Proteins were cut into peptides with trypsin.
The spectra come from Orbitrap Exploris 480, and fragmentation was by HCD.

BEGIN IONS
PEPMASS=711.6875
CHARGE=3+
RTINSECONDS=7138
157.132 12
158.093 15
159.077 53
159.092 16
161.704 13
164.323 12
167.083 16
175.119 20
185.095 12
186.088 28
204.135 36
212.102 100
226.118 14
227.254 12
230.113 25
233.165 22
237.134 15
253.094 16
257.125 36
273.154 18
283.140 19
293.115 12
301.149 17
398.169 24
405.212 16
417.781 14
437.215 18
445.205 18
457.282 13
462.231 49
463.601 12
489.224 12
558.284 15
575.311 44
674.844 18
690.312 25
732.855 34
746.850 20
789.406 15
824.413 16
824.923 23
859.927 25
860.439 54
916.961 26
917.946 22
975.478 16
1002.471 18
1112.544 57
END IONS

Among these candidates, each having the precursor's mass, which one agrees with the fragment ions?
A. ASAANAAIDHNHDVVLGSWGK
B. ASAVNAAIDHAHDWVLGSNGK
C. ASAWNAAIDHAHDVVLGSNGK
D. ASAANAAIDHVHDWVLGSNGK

D

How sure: almost certain, 99%
Peak labels: internal AN-CO = 158.093, b2 = 159.077, imm. W = 159.092, internal AN = 186.088, y2 = 204.135, b3-H2O = 212.102, b3 = 230.113, internal HV = 237.134, internal DH = 253.094, internal AAN = 257.125, a4 = 273.154, b4-H2O = 283.140, b4 = 301.149, b5-NH3 = 398.169, y4 = 405.212, internal AIDH = 437.215, y5-NH3 = 445.205, y5 = 462.231, y6-NH3 = 558.284, y6 = 575.311, y12^2 = 674.844, y15^2 = 824.413, y16^2 = 859.927, y17^2 = 916.961, y9 = 975.478, y10 = 1112.544